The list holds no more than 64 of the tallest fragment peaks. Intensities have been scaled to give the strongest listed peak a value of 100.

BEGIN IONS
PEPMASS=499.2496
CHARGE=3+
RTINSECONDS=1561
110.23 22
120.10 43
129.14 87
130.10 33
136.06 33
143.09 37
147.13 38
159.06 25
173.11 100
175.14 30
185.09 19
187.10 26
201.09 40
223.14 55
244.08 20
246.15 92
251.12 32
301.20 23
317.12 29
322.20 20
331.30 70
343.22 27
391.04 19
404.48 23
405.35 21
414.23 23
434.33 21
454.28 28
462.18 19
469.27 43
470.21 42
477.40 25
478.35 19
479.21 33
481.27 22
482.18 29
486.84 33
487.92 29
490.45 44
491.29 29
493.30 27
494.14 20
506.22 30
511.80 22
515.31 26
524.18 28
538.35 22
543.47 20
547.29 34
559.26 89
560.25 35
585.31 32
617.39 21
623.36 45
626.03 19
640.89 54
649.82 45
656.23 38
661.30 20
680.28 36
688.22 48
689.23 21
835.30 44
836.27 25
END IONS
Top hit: HIATTHFEPTDAR
Certainty: 99%
Mods: none
Molecular formula: C65H98N20O21
Mass error: +3.6 ppm
Cleavages seen: 10 of 12
Neutral mass: 1494.727 Da
Order not fixed by the main ion series: T10-D11
Peak identities: 246.15 y2, 559.26 y5, 331.30 b6²⁺, 223.14 a2, 688.22 y6, 623.36 y11²⁺, 835.30 y7, 120.10 imm(F), 469.27 b8²⁺, 680.28 y12²⁺, 560.25 y5+i, 486.84 y8²⁺, 251.12 b2, 175.14 y1, 506.22 b5-H2O, 524.18 b5, 343.22 y3-H2O, 493.30 precursor-H2O³⁺, 836.27 y7+i, 689.23 y6+i, 661.30 b6 or b12²⁺, 322.20 b3, 462.18 y4, 626.03 b11²⁺

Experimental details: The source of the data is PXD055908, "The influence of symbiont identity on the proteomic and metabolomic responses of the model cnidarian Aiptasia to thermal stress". This one is from Exaiptasia diaphana. Conditions of this sample: material: host tissue fraction (symbionts removed). The digest was prepared with trypsin. Fragmentation: HCD; instrument: Orbitrap Fusion Lumos. Fragments were measured at unit resolution, so match them within 0.5 m/z.